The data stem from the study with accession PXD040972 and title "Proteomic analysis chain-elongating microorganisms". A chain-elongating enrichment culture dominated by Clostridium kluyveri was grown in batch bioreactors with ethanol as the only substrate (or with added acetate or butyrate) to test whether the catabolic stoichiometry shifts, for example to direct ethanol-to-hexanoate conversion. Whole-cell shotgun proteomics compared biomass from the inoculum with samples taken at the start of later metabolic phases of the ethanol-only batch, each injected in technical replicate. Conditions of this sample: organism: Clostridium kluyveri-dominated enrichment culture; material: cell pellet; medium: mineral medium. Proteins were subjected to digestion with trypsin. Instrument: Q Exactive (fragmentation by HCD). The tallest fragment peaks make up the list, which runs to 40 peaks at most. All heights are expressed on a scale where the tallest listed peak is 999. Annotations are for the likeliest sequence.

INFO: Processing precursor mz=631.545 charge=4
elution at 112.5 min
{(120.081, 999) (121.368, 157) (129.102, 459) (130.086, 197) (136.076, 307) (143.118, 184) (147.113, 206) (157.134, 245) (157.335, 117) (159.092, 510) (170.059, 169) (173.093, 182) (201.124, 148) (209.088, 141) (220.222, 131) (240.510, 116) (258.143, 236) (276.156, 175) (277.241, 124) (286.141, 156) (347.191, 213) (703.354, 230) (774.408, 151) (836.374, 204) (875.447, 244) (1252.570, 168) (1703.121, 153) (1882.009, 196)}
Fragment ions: 120.08 -> Imm-F | 129.10 -> y1-H2O | 130.09 -> y1-NH3 | 136.08 -> Imm-Y | 147.11 -> y1 | 159.09 -> Imm-W | 173.09 -> int(TA) | 258.14 -> a3 | 276.16 -> y2 | 286.14 -> b3 | 347.19 -> y3 | 703.35 -> y6 | 774.41 -> y7 | 875.45 -> y8
Peptide call: DGLWEAFNNYHMGITAENIAEK - 0.90
Share of listed intensity explained: 65%
Backbone bonds with an ion: 7 of 21
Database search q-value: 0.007